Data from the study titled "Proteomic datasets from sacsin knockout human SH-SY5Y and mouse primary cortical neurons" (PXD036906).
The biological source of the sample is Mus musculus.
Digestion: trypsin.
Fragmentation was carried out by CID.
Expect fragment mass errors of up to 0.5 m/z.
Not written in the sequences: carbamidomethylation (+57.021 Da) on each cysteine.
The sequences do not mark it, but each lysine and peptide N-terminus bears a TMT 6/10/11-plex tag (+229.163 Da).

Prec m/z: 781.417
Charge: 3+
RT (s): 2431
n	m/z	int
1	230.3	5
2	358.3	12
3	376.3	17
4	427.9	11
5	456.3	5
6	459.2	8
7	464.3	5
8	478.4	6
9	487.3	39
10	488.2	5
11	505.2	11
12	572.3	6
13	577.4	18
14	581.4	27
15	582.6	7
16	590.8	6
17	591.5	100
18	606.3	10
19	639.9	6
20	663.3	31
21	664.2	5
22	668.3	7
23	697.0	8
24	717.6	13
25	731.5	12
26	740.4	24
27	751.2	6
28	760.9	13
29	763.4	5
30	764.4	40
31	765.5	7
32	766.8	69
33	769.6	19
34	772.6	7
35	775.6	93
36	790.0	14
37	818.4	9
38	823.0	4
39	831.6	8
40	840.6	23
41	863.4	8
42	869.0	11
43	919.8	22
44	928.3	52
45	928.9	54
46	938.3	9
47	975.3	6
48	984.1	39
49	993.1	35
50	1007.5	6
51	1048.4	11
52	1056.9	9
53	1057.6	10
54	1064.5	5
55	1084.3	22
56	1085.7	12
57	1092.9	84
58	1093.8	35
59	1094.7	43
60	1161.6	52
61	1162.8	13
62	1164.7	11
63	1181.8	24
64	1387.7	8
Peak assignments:
y1 376.3
y2 505.2
y3 606.3
y4 663.3
y5 764.4
y6 863.4
y8 1007.5
y9 1064.5
y10 1161.6
y10++ 581.4
y12 1387.7
y14++ 823.0
y16++ 928.9
y17++ 993.1
b2 487.3
b5++ 427.9
b6++ 478.4
b8++ 591.5
b9++ 639.9
b10++ 668.3
b11++ 697.0
b12++ 740.4
b13++ 790.0
b14++ 840.6
b15++ 869.0
b17++ 984.1
y10-H2O++ 572.3
b12-H2O++ 731.5
b14-H2O++ 831.6
a2 459.2
b1 or y1-H2O 358.3
b16++ or y16-H2O++ 919.8
precursor-H2O+++ 775.6
b2 13C 488.2
y4 13C 664.2
y5 13C 765.5
y10 13C 1162.8
Candidate: QEPNRTPEPGGSVTGTEK
Conf.: 99%
Competing matches: none close
Mods: only the fixed ones
Molecular formula: C93[13C]8H166N26[15N]2O35
Explained intensity: 61%
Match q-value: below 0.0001
Source protein: Protein FAM210B, mitochondrial (Fam210b, Q9D8B6)
Taxon: Mus musculus
Measured neutral mass: 2341.229 Da